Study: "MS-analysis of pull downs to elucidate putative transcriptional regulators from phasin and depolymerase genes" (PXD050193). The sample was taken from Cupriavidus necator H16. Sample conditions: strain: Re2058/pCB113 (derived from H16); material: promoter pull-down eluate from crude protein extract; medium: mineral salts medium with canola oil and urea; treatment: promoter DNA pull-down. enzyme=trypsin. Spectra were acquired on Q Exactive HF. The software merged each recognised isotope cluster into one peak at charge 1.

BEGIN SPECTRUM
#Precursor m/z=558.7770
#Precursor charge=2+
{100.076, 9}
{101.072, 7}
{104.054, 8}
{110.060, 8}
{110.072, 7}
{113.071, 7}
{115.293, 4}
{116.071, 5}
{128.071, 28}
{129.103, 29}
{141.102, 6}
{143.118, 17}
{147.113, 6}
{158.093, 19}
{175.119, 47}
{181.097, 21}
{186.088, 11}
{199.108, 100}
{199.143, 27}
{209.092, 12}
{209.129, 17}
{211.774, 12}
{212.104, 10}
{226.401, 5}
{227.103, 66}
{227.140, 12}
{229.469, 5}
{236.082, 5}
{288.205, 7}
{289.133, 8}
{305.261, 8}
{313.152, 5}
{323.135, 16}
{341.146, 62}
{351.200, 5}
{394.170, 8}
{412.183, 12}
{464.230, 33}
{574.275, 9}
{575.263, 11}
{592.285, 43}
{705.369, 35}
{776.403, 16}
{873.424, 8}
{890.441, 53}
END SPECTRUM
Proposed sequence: (+26)-EANALQGTMR
Confidence in the match: 85%
Competing matches: n/a
Modified residues: an acetaldehyde adduct on the N-terminus
Precursor error: +0.1 ppm
Matched intensity: 73%
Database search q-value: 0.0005
From protein: Large ribosomal subunit protein uL6 (rplF, Q0K634)
Species: Cupriavidus necator
Measured neutral mass: 1115.539 Da
Order not shown by the fragments: E1-A2, G7-M9
Peak assignments: 199.11 [a2], 227.10 [b2], 341.15 [b3], 890.44 [y8], 175.12 [y1], 592.29 [y5], 705.37 [y6], 464.23 [y4], 128.07 [a1], 158.09 [y1-NH3], 776.40 [y7], 323.14 [b3-H2O], 209.09 [b2-H2O], 412.18 [b4], 575.26 [y5-NH3], 186.09 [internal AN], 574.28 [y5-H2O], 394.17 [b4-H2O], 873.42 [y8-NH3], 289.13 [y2-NH3], 104.05 [immonium M], 101.07 [immonium Q], 313.15 [a3]